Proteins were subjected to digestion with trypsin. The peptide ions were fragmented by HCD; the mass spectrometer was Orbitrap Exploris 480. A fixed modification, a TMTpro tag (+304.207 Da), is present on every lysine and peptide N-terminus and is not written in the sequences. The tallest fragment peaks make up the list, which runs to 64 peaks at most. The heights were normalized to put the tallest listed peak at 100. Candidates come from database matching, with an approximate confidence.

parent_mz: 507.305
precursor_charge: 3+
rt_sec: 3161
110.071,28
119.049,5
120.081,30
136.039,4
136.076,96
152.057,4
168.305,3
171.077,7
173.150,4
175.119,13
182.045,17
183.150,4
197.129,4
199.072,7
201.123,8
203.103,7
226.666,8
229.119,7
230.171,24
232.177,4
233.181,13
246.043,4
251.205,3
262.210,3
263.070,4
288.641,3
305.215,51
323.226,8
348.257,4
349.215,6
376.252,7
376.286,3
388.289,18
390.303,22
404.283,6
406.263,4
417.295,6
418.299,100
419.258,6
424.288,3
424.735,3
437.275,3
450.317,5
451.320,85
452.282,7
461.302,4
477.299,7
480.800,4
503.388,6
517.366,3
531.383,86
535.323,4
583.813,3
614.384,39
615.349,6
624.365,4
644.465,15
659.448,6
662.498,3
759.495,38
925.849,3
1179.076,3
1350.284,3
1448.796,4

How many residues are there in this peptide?
It has 7 residues.

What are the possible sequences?
LLLDM[Oxidation]YK (99%)

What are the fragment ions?
b1 (418.299), imm(Y) (136.076), b2 (531.383), y1 (451.320), intact tag (305.215), y2 (614.384), b4 (759.495), a1 (390.303), b3 (644.465), internal LD-CO (201.123), internal LD (229.119), a2 (503.388), internal DM[Oxidation] (263.070)